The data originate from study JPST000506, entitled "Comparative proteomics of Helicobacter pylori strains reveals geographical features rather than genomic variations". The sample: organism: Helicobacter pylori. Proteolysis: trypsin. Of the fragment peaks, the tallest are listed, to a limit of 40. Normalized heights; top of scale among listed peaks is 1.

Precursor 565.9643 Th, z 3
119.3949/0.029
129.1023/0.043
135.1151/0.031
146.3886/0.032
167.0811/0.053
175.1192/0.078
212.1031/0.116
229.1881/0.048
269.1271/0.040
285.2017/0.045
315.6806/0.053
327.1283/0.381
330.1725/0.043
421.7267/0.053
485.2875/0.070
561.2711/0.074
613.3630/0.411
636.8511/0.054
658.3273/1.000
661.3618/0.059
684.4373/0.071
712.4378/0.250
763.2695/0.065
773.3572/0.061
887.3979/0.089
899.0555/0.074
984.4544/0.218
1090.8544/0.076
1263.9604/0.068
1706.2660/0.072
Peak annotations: 175.1192: y1; 561.2711: y5; 658.3273: y6; 773.3572: y7; 887.3979: y8; 984.4544: y9; 330.1725: b3; 613.3630: b6; 712.4378: b7; 684.4373: a7; 212.1031: int. PN; 327.1283: int. PND
Putative peptide: [+57.0215]-KGSVIAVPNDPSNQGR
Match confidence: toss-up
Also possible: K[+57.0215]GSVIAVPNDPSNQGR [long shot]
The site of the modification is ambiguous.
Observed mass: 1694.871 Da